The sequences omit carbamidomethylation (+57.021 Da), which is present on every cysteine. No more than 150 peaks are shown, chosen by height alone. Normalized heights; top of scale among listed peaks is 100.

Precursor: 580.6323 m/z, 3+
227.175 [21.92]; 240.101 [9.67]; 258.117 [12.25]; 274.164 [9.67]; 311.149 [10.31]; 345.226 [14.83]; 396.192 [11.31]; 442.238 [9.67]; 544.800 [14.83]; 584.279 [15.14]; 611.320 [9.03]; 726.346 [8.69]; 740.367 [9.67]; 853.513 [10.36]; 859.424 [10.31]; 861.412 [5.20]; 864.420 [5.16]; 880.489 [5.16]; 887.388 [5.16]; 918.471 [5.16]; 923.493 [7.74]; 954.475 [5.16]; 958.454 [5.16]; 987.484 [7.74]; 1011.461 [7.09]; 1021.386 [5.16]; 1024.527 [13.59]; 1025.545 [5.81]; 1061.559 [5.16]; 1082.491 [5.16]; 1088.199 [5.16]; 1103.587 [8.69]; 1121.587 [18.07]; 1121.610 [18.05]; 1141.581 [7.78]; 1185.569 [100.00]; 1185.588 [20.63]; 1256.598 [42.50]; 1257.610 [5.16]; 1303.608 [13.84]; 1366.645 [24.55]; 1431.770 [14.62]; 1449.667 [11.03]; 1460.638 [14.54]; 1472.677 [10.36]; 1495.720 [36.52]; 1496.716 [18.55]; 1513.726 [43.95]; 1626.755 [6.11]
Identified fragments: 345.226 y3 +AVR; 611.320 y5 +HE; 859.424 y7 +M[Oxidation]T; 987.484 y8 +Q; 1185.569 y10 +PT; 1256.598 y11 +A; 1513.726 y13 +EQ; 227.175 b2 +LL; 584.279 y10-H2O^2; 1366.645 y12-H2O; 1495.720 y13-H2O; 1449.667 b13-NH3; 1257.610 y11 iso1; 1496.716 y13-H2O iso1
Call: LLEQAPTQM[Oxidation]THEAVR
Probability correct: 99%
PTMs: oxidation on M9
Precursor mass error: +4.5 ppm
Protein's organism: Xenopus laevis
Observed mass: 1738.875 Da
Order not fixed by the main ion series: E3-Q4, P6-T7, M9-T10, H11-E12, A13-R15

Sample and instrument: Taxonomy: Xenopus laevis. Recorded for this sample: material: chromatin immunoprecipitate from sperm nuclei replicated in egg extract; extract: formaldehyde cross-linked chromatin immunoprecipitation, in-gel tryptic digest. Protein cleavage by trypsin. MS instrument: TripleTOF 4600.